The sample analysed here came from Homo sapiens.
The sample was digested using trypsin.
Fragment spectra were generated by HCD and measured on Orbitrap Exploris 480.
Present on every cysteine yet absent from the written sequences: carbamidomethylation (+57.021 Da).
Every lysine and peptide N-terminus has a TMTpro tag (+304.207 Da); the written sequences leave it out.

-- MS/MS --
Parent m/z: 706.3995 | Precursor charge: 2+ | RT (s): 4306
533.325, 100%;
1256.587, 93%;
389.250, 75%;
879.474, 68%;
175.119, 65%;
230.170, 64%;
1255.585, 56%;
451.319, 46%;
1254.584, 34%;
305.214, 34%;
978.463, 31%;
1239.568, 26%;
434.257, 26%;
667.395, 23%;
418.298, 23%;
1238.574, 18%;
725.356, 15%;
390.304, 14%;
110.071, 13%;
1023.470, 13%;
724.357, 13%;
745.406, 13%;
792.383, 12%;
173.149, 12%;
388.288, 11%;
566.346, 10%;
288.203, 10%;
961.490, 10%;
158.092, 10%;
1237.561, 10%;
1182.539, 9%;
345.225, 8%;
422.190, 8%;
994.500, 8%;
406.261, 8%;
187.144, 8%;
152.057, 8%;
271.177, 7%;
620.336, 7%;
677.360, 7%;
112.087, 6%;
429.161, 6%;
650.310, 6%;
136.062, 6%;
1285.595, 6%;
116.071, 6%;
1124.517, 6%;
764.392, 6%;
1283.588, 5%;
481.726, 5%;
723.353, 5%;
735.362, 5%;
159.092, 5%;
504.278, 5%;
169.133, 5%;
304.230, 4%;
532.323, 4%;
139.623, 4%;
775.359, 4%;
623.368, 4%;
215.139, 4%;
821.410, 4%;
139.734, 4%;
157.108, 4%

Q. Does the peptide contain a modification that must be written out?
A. No, nothing to report.

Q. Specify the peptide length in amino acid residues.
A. The peptide is 7 residues long.

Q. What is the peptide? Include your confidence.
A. LDPDTDK (confidence 0.99)

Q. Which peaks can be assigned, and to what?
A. y1 at 451.32; y2 at 566.35; y3 at 667.40; y5 at 879.47; y6 at 994.50; b1 at 418.30; b2 at 533.33; b4 at 745.41; a1 at 390.30; internal DPDT at 429.16; whole tag at 305.21
Probable second peptide in the scan: EWGSGSDTLR, 2+, precursor 706.36. Ions: y1 at 175.12; y2 at 288.20; y3 at 389.25; y4 at 504.28; b2 at 620.34; b3 at 677.36; y7 at 735.36; b4 at 764.39; y8 at 792.38; b5 at 821.41; y9 at 978.46; b7 at 1023.47; b8 at 1124.52